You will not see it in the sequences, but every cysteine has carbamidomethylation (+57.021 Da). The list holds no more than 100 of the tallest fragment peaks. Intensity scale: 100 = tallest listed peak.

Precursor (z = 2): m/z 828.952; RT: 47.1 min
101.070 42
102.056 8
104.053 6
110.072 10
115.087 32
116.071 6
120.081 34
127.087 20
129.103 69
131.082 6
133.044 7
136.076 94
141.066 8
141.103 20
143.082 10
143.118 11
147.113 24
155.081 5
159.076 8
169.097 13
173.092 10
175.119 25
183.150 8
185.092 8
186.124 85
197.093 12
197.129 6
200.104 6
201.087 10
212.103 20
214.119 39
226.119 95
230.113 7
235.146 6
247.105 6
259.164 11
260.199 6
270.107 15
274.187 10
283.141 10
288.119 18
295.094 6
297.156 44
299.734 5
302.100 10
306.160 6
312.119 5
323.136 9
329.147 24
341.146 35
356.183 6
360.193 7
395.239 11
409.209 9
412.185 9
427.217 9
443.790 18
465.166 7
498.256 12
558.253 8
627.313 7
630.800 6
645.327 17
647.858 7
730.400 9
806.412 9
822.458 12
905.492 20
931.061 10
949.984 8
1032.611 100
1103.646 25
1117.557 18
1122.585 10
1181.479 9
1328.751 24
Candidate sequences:
1. NVDPQAPLSEAFLKK (90%)
Calculated mass: 1655.8883 Da; Matched intensity: 47%; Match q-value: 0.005; Protein: B3/B4 tRNA-binding domain-containing protein (HMPREF9195_00826, A0AA87NMK3); Residues: 24-38
Marked peaks:
101.07,immonium Q
102.06,immonium E
120.08,immonium F
129.10,y1-H2O
147.11,y1
186.12,a2
197.09,b2-NH3
214.12,b2
270.11,int. SEA-H2O
288.12,int. SEA
297.16,int. PQA
312.12,b3-NH3
329.15,b3
341.15,int. DPQ
412.19,int. DPQA
427.22,int. PLSE
498.26,int. PLSEA
645.33,int. PLSEAF
1032.61,y9
1103.65,y10
1328.75,y12

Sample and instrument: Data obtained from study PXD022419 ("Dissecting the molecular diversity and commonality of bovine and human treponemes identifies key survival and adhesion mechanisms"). Sample conditions: material: cell pellet. Enzyme used for proteolysis: trypsin. Instrument: Q Exactive.